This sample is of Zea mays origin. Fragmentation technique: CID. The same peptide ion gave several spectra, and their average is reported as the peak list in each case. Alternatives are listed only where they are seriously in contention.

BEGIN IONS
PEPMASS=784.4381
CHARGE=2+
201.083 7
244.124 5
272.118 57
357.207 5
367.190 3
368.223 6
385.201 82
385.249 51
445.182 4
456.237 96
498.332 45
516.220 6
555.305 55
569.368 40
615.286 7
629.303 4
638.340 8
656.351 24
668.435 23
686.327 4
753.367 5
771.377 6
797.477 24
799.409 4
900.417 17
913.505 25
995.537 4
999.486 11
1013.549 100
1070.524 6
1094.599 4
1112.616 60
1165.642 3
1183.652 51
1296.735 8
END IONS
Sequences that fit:
#1 [Acetyl]-SAALAVTDEVALPIR | 0.99
Modifications: acetylation on the N-terminus
Elemental formula: C69H118N18O23
Calculated monoisotopic mass: 1566.8617 Da
Matched intensity: 94%
From protein: Anamorsin homolog (B6TB21)
Protein positions: 2-16
Residues whose order the peaks leave open: S1-A2, P13-R15
Identified fragments: 201.08 (b2), 244.12 (a3), 272.12 (b3), 357.21 (a4), 367.19 (b4-H2O), 368.22 (y3-NH3), 385.20 (b4), 385.25 (y3), 445.18 (internal-VTDE), 456.24 (b5), 498.33 (y4), 555.31 (b6), 569.37 (y5), 638.34 (b7-H2O), 656.35 (b7), 668.44 (y6), 753.37 (b8-H2O), 771.38 (b8), 797.48 (y7), 900.42 (b9), 995.54 (y9-H2O), 999.49 (b10), 1013.55 (y9), 1070.52 (b11), 1094.60 (y10-H2O), 1112.62 (y10), 1165.64 (y11-H2O), 1183.65 (y11), 1296.74 (y12)